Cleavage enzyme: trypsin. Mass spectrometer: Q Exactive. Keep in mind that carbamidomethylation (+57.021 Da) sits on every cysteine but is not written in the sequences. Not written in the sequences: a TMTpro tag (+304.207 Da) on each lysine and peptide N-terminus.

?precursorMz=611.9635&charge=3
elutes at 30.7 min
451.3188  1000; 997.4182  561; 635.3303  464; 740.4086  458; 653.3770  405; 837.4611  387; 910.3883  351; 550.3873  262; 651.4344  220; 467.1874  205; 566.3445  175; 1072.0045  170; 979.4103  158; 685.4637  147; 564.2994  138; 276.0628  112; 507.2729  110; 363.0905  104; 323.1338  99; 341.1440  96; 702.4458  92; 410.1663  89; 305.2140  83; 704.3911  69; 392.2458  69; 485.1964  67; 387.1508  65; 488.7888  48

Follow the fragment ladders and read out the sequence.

With a charge of 3+, the precursor at m/z 611.9635 amounts to 1832.869 Da as a neutral molecule.

y ions in order from the C-terminus, measured from water plus a proton (19.018):
y1 451.3188: +432.3010 = K(+304.21)
y2 566.3445: +115.0257 = D
y3 653.3770: +87.0325 = S
y4 740.4086: +87.0316 = S
y5 837.4611: +97.0525 = P
From the end of the y ladder to the whole peptide (MH+): 996.41 = an open gap

b ladder, read from the N-terminal end, beginning with a proton (1.007):
b1 392.2458: +391.2385 = S with the terminal +304.21
b2 507.2729: +115.0271 = D
b3 564.2994: +57.0265 = G
b4 635.3303: +71.0309 = A
b6 910.3883: +275.0580 = tentatively C(+57.02) + D, order unknown
b7 997.4182: +87.0299 = S

So far the sequence reads SDGA(275.0580 Da)SPSSDK, with masses in place of the unread parts.

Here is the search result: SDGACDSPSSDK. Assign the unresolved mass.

275.0580: C[+57.0215]D, 275.058 by calculation
Peptide mass: 1832.871 Da (calculated).

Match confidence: 0.99
Marked peaks: {"451.3188": "y1", "997.4182": "b7", "635.3303": "b4", "740.4086": "y4", "653.3770": "y3", "837.4611": "y5", "910.3883": "b6", "566.3445": "y2", "979.4103": "b7-H2O", "564.2994": "b3", "276.0628": "int. CD", "507.2729": "b2", "305.2140": "tag ion", "392.2458": "b1", "387.1508": "int. DSPS"}